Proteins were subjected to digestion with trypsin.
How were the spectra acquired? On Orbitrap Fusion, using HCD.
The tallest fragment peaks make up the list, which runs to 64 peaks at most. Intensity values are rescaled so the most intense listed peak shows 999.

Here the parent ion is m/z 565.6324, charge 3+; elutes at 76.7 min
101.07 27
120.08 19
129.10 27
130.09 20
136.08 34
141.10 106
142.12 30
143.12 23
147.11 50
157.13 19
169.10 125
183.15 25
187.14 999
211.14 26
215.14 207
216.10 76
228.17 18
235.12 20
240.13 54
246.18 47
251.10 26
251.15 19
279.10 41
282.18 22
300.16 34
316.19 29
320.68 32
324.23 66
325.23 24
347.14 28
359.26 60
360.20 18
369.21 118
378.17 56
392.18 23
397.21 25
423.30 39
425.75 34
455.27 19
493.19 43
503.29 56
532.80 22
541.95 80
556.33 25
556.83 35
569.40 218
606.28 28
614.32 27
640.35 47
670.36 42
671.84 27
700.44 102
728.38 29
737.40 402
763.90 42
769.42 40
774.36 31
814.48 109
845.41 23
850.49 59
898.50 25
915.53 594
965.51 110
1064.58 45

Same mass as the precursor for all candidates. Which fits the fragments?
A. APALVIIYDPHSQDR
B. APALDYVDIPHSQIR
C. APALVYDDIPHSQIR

Answer B: APALDYVDIPHSQIR. Matched b and y fragment ions: 5 for A, 17 for B and 14 for C.

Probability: 99%
Assignments: 737.40 y6 | 169.10 b2 | 369.21 y6^2 | 965.51 y8 | 141.10 a2 | 541.95 y14^3 | 850.49 y7 | 378.17 internal DYV | 503.29 y4 | 240.13 b3 | 640.35 y5 | 1064.58 y9 | 493.19 internal DYVD | 763.90 y13^2 | 425.75 y7^2 | 300.16 internal ALD | 136.08 Y immonium | 320.68 y5^2 | 728.38 y12^2 | 614.32 y10^2 | 671.84 y11^2 | 101.07 Q immonium | 397.21 internal PALD | 845.41 b8 | 392.18 internal LDY | 282.18 internal PAL | 532.80 y9^2 | 360.20 y6-H2O^2